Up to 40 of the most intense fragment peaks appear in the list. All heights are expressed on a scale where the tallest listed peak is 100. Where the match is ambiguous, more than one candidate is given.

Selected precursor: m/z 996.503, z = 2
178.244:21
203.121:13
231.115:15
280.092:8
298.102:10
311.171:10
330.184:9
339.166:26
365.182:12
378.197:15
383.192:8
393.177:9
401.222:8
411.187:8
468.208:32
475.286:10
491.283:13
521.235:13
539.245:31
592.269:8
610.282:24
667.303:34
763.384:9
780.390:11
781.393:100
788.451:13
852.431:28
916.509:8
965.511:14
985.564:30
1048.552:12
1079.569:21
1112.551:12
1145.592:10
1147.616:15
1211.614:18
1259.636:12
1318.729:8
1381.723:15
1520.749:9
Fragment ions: y10 at 985.56; y4 at 378.20; b2 at 231.12; y5 at 491.28; a2 at 203.12; y12 at 1259.64; y11 at 1145.59; b3 at 330.18; y14 at 1520.75; b4 at 401.22
Suggested sequence: MVVAANFNC(+57.02)PGQLVISGSK
Probability: 99%
PTMs: carbamidomethylation on C9 | Calculated mass: 1990.9969 Da | Intensity explained: 20% | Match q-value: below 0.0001 | Source protein: Malonyl CoA-acyl carrier protein transacylase (fabD, A0A0H5B1Y7) | Protein positions: 152-170 | Residues the ladder does not order: M1-V2, N6-F7, P10-V14, S16-K19

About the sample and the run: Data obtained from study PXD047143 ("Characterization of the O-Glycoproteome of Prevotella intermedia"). Sample origin: Prevotella intermedia ATCC 25611 = DSM 20706. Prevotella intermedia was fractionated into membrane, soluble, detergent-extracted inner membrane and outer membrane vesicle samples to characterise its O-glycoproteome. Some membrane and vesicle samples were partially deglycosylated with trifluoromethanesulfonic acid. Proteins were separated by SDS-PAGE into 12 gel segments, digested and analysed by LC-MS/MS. Sample conditions: strain: ATCC 25611. Proteins were digested with trypsin. Spectra from Orbitrap Fusion Lumos.